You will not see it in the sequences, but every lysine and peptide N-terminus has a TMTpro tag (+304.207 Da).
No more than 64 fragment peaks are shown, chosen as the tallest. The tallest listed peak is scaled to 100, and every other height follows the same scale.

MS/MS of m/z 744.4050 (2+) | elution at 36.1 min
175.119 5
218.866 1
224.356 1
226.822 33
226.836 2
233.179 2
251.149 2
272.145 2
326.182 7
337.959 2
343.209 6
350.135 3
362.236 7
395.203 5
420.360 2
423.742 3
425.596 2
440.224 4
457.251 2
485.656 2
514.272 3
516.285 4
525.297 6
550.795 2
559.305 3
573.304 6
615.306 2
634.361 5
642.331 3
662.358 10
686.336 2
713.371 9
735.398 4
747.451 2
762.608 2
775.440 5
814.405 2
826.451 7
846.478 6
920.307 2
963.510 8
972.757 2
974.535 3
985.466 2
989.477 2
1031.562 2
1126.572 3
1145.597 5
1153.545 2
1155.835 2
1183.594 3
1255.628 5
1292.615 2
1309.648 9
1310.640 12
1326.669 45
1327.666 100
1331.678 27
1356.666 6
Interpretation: GYHLAQGNAPR, probability 0.60 or GYHLAQGNPAR, probability 0.30
Another sequence also explains some of the peaks.
Assigned peaks, assuming the first:
175.12 y1
326.18 y3-NH3
343.21 y3
362.24 b1
423.74 b5++
440.22 y4-NH3
457.25 y4
514.27 y5
516.29 b7++
525.30 b2
573.30 b8++
634.36 a3
642.33 y6
662.36 b3
713.37 y7
735.40 precursor-H2O++
747.45 a4
775.44 b4
826.45 y8
846.48 b5
963.51 y9
974.54 b6
1031.56 b7
1126.57 y10
1145.60 b8

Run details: Digestion protease: trypsin. Measured on Orbitrap Fusion Lumos.